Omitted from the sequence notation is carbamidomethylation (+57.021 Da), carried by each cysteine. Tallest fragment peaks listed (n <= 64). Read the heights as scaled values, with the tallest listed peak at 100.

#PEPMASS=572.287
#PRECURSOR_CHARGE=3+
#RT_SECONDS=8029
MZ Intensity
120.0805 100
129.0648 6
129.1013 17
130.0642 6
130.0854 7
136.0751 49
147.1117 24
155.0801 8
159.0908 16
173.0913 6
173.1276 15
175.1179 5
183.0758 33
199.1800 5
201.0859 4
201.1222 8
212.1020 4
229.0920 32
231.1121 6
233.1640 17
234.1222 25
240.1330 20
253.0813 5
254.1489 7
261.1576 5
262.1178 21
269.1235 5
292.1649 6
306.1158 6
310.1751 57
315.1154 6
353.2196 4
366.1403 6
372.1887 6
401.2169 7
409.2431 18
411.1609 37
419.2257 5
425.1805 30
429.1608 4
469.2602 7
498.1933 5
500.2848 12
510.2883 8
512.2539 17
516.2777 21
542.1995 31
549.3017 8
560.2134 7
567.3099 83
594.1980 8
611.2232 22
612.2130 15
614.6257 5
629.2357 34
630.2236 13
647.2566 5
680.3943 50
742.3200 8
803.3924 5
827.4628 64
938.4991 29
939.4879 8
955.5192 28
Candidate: EAGGNMSIQFLGTVYK
Conf.: very strong, 99%
Modified residues: none
Calculated monoisotopic mass: 1713.8396 Da
Matched intensity: 70%
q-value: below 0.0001
Organism: Mus musculus
Fragment annotation: 147.11 y1 +K, 310.18 y2 +Y, 409.24 y3 +V, 510.29 y4 +T, 567.31 y5 +G, 680.39 y6 +L, 827.46 y7 +F, 955.52 y8 +Q, 201.09 b2 +EA, 560.21 b6, 129.10 y1-18, 130.09 y1-17, 292.16 y2-18, 549.30 y5-18, 938.50 y8-17, 469.26 y8-18^2, 183.08 b2-18, 411.16 b5-18, 542.20 b6-18, 629.24 b7-18, 742.32 b8-18, 173.09 a2, 129.06 internal-AG, 173.13 internal-SI-28, 201.12 internal-SI, 229.09 internal-GGN, 233.16 internal-FL-28, 261.16 internal-FL, 419.23 internal-FLGT, 120.08 imm. F, 136.08 imm. Y

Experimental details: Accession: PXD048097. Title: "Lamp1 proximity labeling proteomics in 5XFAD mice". Organism of origin: Mus musculus. The sample was digested using trypsin. Measured on Q Exactive (HCD).